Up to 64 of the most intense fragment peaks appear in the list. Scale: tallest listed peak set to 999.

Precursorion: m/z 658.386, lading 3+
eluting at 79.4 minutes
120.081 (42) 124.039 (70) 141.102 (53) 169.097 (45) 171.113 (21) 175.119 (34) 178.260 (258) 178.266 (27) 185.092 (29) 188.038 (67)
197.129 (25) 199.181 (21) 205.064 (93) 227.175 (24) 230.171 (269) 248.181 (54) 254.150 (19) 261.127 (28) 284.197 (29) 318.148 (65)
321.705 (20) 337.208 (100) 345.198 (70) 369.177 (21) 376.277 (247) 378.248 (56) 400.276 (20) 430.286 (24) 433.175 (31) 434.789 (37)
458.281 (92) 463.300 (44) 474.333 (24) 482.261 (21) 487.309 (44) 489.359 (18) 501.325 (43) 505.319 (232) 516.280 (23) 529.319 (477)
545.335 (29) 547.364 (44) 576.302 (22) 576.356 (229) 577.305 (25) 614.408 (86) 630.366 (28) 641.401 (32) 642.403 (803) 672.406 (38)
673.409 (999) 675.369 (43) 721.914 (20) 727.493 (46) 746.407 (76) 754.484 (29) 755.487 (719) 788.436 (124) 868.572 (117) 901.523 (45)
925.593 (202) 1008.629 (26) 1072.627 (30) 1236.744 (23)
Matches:
1. [+229.1629]-DLAILLGM[+15.9949]LDPAEK[+229.1629] [99%]
PTMs: a TMT 6/10/11-plex tag on the N-terminus, oxidation on M8 and a TMT 6/10/11-plex tag on K14; Calculated monoisotopic mass: 1972.1320 Da; Explained intensity: 81%; Observed mass: 1972.136 Da; Residues the ladder does not order: none
Peak annotations:
PA-CO internal 141.102
PA internal 169.097
LG internal 171.113
IL-CO internal 199.181
GM[+15.9949] internal 205.064
IL internal 227.175
whole tag 230.171
M[+15.9949]L internal 261.127
LLG internal 284.197
LGM[+15.9949] internal 318.148
y4(2+) 337.208
b1 345.198
y1 376.277
a2 430.286
GM[+15.9949]LD internal 433.175
b2 458.281
y2-H2O 487.309
a3 501.325
y2 505.319
b3 529.319
y3 576.356
a4 614.408
b4 642.403
y4 673.409
a5 727.493
b5 755.487
y5 788.436
b6 868.572
y6 901.523
b7 925.593
b8-CH4SO 1008.629
b8 1072.627
b10-CH4SO 1236.744

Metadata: Sample: Cricetulus griseus. Recorded for this sample: tmt channels: CHO-K1-IgG cells, CHL-YN-IgG cells, lung tissue (triplicates); fraction: 24. Digestion: trypsin. Spectra were acquired by HCD fragmentation; the instrument was Orbitrap Fusion Lumos.